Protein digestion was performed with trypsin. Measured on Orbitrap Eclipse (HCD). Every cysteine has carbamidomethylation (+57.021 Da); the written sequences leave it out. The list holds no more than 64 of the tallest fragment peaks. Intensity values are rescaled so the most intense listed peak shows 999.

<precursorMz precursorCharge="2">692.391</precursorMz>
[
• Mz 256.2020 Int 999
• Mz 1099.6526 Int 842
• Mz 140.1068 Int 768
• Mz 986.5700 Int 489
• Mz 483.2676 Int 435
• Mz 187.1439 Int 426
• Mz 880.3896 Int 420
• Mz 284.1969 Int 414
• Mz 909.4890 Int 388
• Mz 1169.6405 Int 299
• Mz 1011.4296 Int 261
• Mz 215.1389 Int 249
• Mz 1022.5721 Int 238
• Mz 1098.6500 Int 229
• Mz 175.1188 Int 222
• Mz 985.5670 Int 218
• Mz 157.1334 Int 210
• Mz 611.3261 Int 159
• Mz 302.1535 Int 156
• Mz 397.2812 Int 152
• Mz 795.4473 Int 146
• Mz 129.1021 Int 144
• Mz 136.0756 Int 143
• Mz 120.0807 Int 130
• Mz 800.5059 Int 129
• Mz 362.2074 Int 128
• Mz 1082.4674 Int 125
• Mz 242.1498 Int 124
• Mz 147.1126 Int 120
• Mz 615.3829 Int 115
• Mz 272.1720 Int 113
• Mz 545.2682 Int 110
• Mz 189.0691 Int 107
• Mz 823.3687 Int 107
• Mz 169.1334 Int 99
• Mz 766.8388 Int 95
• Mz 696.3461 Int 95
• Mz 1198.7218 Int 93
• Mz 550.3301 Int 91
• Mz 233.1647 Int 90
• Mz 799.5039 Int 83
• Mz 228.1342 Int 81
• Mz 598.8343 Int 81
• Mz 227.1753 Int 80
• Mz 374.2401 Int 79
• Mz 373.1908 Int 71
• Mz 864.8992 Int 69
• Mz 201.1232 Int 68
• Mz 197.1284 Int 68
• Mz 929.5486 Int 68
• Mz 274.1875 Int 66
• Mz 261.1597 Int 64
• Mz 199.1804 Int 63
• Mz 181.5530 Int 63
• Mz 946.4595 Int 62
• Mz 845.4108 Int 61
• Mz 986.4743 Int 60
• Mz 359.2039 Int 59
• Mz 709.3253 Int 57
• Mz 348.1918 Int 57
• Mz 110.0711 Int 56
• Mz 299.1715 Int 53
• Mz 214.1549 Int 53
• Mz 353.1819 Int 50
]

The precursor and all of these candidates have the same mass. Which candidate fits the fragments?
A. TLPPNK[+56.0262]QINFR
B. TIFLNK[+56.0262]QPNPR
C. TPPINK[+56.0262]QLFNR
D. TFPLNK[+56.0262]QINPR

B (TIFLNK[+56.0262]QPNPR). Per candidate, the matched b and y ions number 3 for A, 10 for B, 1 for C and 2 for D.

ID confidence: very likely
Ions assigned:
- y4, 483.2676
- a2, 187.1439
- y7, 909.4890
- y9, 1169.6405
- b2, 215.1389
- y8, 1022.5721
- y1, 175.1188
- y5, 611.3261
- y6, 795.4473
- Imm-F, 120.0807
- b3, 362.2074
- y2, 272.1720
- b2-H2O, 197.1284